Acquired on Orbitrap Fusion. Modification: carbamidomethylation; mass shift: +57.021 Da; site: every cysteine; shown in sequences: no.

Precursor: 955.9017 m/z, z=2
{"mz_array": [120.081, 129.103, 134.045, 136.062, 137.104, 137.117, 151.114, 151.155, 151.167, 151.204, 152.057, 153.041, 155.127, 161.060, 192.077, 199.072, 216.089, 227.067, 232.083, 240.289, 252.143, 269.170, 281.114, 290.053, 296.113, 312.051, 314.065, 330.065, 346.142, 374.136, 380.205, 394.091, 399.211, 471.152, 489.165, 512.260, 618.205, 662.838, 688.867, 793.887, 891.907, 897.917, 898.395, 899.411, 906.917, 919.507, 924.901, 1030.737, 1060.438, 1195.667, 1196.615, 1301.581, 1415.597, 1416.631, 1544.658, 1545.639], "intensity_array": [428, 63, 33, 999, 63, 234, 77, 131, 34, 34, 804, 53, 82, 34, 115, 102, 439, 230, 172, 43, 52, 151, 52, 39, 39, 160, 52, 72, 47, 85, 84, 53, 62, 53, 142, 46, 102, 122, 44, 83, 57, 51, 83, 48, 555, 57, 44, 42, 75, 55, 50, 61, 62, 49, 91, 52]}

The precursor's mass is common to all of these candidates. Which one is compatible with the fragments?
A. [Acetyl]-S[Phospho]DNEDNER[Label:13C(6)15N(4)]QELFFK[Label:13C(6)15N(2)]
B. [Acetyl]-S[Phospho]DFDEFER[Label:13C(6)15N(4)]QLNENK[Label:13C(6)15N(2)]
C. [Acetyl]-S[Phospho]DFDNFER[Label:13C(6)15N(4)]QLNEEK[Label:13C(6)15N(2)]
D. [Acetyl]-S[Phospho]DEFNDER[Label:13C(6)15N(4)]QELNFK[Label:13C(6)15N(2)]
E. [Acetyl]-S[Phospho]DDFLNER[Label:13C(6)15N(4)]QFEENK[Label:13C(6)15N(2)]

[Acetyl]-S[Phospho]DFDEFER[Label:13C(6)15N(4)]QLNENK[Label:13C(6)15N(2)], labeled B. The counts of b and y ions that match are 2 for A, 6 for B, 3 for C, 3 for D and 4 for E.

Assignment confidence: secure, 99%
Annotation:
120.081	Imm-F
137.117	y(1)-H2O
155.127	y(1)
227.067	b(2)-H3PO4
252.143	y(2)-NH3
269.170	y(2)
374.136	b(3)-H3PO4
380.205	y(3)-H2O
489.165	b(4)-H3PO4
512.260	y(4)
618.205	b(5)-H3PO4
662.838	y(10)^2+
793.887	y(12)^2+
906.917	parent-H3PO4^2+
919.507	y(7)
1060.438	b(8)-H3PO4
1301.581	b(10)-H3PO4
1415.597	b(11)-H3PO4
1544.658	b(12)-H3PO4
1545.639	b(12)-H3PO4 iso1